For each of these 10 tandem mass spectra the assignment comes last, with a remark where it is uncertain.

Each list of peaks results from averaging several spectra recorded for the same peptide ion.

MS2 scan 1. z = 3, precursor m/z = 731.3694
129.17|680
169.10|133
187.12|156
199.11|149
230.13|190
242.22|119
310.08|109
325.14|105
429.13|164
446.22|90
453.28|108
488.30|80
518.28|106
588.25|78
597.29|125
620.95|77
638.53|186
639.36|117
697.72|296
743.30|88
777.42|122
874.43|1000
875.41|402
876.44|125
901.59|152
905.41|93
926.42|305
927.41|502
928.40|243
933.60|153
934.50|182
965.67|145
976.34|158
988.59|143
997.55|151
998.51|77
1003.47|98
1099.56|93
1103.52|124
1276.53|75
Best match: TPQC(+57.02)TM(+15.99)LGALTKPSDESVLK
Match confidence: good
Annotation: [(874.43, "y8"), (129.17, "y1-H2O"), (875.41, "y8 M+1"), (697.72, "y19+++"), (976.34, "b9"), (933.60, "y17++"), (997.55, "y18++"), (199.11, "b2"), (988.59, "y18-H2O++"), (1103.52, "y10"), (777.42, "y7"), (242.22, "y2-H2O"), (310.08, "b3-NH3"), (453.28, "b8++"), (905.41, "b8"), (446.22, "y4"), (743.30, "b14-NH3++ or b14-H2O++"), (588.25, "b5")]

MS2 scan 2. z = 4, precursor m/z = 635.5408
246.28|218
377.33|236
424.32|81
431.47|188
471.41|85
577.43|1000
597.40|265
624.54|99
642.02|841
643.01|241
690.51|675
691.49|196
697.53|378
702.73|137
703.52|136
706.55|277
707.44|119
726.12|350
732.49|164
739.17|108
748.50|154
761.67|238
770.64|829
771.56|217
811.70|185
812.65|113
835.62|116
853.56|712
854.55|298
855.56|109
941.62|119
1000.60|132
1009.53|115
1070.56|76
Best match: VLHFHNNM(+15.99)TGDEGAM(+15.99)YIAEMVK
Match confidence: firm
Annotation: [(577.43, "y5"), (642.02, "b11++"), (770.64, "b14++"), (853.56, "y7"), (690.51, "y6"), (697.53, "b12-H2O++"), (726.12, "b13-H2O++"), (854.55, "y7 M+1"), (706.55, "b12++ or y13-H2O++"), (761.67, "b14-H2O++"), (377.33, "y3"), (246.28, "y2"), (691.49, "y6 M+1"), (748.50, "b6"), (1000.60, "y8"), (1009.53, "b8"), (471.41, "b12+++")]

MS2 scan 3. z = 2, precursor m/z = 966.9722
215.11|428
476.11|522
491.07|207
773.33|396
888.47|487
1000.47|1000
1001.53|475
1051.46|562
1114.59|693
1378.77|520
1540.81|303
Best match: TM(+15.99)GSYYTLLNALIEDGR
Match confidence: good
Annotation: [(1000.47, "y9"), (476.11, "y4"), (1001.53, "y9 M+1"), (215.11, "y2-NH3"), (773.33, "y7"), (1540.81, "y13")]

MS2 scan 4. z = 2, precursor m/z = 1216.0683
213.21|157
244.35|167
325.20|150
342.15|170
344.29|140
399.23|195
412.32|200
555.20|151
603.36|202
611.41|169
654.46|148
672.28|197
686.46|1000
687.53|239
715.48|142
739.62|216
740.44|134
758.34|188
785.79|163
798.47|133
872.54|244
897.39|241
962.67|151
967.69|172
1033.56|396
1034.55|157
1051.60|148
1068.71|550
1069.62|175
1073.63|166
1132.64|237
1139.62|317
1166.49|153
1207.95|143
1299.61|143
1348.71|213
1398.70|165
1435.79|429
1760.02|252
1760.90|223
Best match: VPDEGSSPQVSSEVAC(+57.02)DENAILK
Match confidence: good
Annotation: [(1435.79, "y13"), (1033.56, "y9"), (1760.02, "y16"), (897.39, "b9"), (1132.64, "y10"), (1760.90, "y16 M+1"), (1348.71, "y12"), (672.28, "b7"), (967.69, "y18++"), (1398.70, "b14"), (1034.55, "y9 M+1"), (1166.49, "y22++"), (962.67, "y8"), (654.46, "b7-H2O"), (1051.60, "y20-H2O++"), (1299.61, "b13"), (1207.95, "prec-NH3++")]

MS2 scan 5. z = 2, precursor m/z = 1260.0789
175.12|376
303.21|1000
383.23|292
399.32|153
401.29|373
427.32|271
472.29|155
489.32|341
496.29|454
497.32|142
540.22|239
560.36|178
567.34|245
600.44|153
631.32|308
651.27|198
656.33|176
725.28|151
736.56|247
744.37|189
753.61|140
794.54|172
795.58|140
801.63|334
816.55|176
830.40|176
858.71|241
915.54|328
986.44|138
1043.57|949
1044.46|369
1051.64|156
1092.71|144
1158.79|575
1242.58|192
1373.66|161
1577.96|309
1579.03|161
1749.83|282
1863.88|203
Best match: SGGAGALAANGDGFSQN(+0.98)GAGGGLAAADQR
Match confidence: firm
Annotation: [(303.21, "y2"), (1043.57, "y12"), (1158.79, "y13"), (496.29, "b7-H2O"), (175.12, "y1"), (401.29, "b6"), (1044.46, "y12 M+1"), (489.32, "y4"), (801.63, "y8"), (915.54, "y10"), (1577.96, "y17"), (631.32, "y6"), (383.23, "b6-H2O"), (1749.83, "y19"), (567.34, "b8-H2O"), (858.71, "y9"), (1863.88, "y20"), (744.37, "y7"), (560.36, "y5"), (656.33, "b9"), (1579.03, "y17 M+1"), (1373.66, "y15"), (472.29, "y4-NH3"), (497.32, "b7-H2O M+1"), (986.44, "y11")]

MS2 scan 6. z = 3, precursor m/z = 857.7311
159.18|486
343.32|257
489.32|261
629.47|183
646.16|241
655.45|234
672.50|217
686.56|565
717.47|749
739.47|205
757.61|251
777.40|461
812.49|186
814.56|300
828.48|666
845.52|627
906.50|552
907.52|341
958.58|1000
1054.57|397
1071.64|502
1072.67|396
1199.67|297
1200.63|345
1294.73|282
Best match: RWTM(+15.99)WEM(+15.99)M(+15.99)TAQLIQNNDNIK
Match confidence: fair
Lower-ranked matches: RWTMW(+15.99)EM(+15.99)M(+15.99)TAQLIQNNDNIK, speculative; RW(+15.99)TMWEM(+15.99)M(+15.99)TAQLIQNNDNIK, speculative
These differ only in where the modification sits.
Annotation, assuming the first: [(958.58, "y8"), (717.47, "y6"), (828.48, "y7-NH3"), (845.52, "y7"), (686.56, "y12++"), (906.50, "b6"), (1071.64, "y9"), (159.18, "imm(W)"), (777.40, "b5"), (1072.67, "y9 M+1"), (1200.63, "b8"), (907.52, "b6 M+1"), (1199.67, "y10"), (489.32, "y4"), (343.32, "b2")]

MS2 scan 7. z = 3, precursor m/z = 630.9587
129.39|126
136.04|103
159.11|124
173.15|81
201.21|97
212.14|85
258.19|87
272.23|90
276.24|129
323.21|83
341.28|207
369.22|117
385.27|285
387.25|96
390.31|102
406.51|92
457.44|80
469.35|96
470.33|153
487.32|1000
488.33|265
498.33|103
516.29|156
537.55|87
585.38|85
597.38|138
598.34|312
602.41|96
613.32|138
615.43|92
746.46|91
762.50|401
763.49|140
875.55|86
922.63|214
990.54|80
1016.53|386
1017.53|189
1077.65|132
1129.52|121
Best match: SGSHFNPSSDLFQPNEK
Match confidence: firm
Annotation: [(487.32, "y4"), (762.50, "y6"), (1016.53, "b10"), (598.34, "y5-NH3"), (341.28, "a4"), (1017.53, "b10 M+1"), (516.29, "b5"), (470.33, "y4-NH3"), (763.49, "y6 M+1"), (597.38, "y5-H2O"), (613.32, "b6-NH3"), (1077.65, "y9"), (276.24, "y2"), (1129.52, "b11"), (369.22, "b4"), (498.33, "b5-H2O"), (390.31, "y3"), (469.35, "y4-H2O"), (602.41, "y16+++ or a6"), (615.43, "y5"), (258.19, "y2-H2O"), (875.55, "y7"), (990.54, "y8")]

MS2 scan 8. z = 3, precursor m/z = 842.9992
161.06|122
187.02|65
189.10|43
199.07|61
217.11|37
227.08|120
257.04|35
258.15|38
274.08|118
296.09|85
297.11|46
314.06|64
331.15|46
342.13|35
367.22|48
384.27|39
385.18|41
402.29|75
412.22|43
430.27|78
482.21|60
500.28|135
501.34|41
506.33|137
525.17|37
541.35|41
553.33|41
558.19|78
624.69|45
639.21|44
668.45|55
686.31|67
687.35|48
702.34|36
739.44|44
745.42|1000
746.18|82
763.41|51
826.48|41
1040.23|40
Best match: SEGGVQQASGEQM(+15.99)DM(+15.99)DNPESADAAA
Match confidence: good
Annotation: [(161.06, "y2"), (274.08, "b3"), (430.27, "b5"), (558.19, "b6"), (686.31, "b7"), (199.07, "b2-H2O"), (331.15, "b4"), (189.10, "a2"), (412.22, "b5-H2O"), (217.11, "b2")]

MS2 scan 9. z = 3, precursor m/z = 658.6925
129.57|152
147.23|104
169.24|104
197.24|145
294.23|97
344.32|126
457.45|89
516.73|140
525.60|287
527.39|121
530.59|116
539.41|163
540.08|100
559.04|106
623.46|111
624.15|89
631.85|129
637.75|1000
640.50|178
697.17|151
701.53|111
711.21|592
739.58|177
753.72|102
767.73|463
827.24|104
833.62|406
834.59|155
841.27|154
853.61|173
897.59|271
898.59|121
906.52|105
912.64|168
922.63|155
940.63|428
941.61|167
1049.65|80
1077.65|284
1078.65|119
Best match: RLEQLVNSHPVFLFM(+15.99)K
Match confidence: firm
Annotation: [(637.75, "b11++"), (711.21, "b12++"), (767.73, "b13++"), (940.63, "b8"), (1077.65, "b9"), (897.59, "y7"), (640.50, "b5"), (739.58, "b6"), (853.61, "b7"), (941.61, "b8 M+1"), (539.41, "b9++"), (922.63, "b8-H2O"), (841.27, "b14++"), (527.39, "b4"), (898.59, "y7 M+1"), (1078.65, "b9 M+1"), (530.59, "b9-H2O++"), (623.46, "b5-NH3"), (701.53, "y5"), (147.23, "y1"), (294.23, "y2")]

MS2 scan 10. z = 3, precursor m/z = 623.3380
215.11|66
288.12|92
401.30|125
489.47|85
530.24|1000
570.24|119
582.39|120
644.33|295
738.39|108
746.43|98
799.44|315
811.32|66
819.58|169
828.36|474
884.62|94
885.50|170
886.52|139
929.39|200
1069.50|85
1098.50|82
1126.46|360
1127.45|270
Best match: VMLRPAC(+57.02)PGSGVIAGGAVR
Match confidence: good
Annotation: [(530.24, "y6"), (828.36, "b7"), (1126.46, "b11"), (799.44, "y9"), (1127.45, "b11 M+1"), (819.58, "y17++"), (1069.50, "b10"), (1098.50, "a11"), (811.32, "b7-NH3")]

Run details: This sample is of Zea mays origin. Precursor fragmentation: HCD. The fragment scans are low resolution (about ±0.5 m/z).